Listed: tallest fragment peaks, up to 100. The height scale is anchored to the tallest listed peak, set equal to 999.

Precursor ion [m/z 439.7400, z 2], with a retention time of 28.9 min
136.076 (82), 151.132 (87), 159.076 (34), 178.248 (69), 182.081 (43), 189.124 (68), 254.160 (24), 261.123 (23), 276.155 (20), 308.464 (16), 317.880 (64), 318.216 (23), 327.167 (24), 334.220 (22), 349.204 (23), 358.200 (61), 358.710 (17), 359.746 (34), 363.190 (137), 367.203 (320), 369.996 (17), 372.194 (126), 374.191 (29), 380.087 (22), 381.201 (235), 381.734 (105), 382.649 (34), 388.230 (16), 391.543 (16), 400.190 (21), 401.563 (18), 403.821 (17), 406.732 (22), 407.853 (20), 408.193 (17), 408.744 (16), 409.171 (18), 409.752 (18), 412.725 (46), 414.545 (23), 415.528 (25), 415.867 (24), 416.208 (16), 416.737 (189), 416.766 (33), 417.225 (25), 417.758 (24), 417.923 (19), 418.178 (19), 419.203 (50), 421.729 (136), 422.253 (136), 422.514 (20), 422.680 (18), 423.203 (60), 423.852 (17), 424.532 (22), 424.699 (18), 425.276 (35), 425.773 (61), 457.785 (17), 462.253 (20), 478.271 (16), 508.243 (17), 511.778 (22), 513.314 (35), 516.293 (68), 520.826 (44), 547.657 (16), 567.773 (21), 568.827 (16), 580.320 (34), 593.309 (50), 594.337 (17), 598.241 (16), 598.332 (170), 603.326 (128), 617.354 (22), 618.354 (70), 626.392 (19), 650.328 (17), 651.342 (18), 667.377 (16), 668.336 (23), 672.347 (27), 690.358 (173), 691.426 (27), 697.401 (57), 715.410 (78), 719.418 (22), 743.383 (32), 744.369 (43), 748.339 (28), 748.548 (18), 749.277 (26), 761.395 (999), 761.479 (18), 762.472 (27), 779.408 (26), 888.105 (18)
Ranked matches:
#1 YPRVSSAV [0.99]
Modified residues: none | Precursor mass error: -0.4 ppm | Matched intensity: 49% | Backbone bonds with an ion: 7 of 7 | Protein: Serine/threonine-protein phosphatase 2A 65 kDa regulatory subunit A alpha isoform (PPP2R1A, P30153) | Location: 155-162 | Protein's organism: Homo sapiens | Observed mass: 877.465 Da | Order not fixed by the main ion series: none
Peak annotations: 189.124 is y2; 276.155 is y3; 363.190 is y4; 462.253 is y5; 618.354 is y6; 715.410 is y7; 261.123 is b2; 417.225 is b3; 516.293 is b4; 603.326 is b5; 690.358 is b6; 761.395 is b7; 381.201 is b7++; 697.401 is y7-H2O; 349.204 is y7-H2O++; 672.347 is b6-H2O; 743.383 is b7-H2O; 744.369 is b7-NH3; 372.194 is b7-H2O++; 159.076 is int SA; 254.160 is int PR; 598.332 is int PRVSSA; 136.076 is imm Y

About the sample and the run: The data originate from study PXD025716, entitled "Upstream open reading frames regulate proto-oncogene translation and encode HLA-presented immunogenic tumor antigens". Material from Homo sapiens was analysed. Keep in mind that nobody digested this sample with a protease before measuring it. Precursor fragmentation: CID.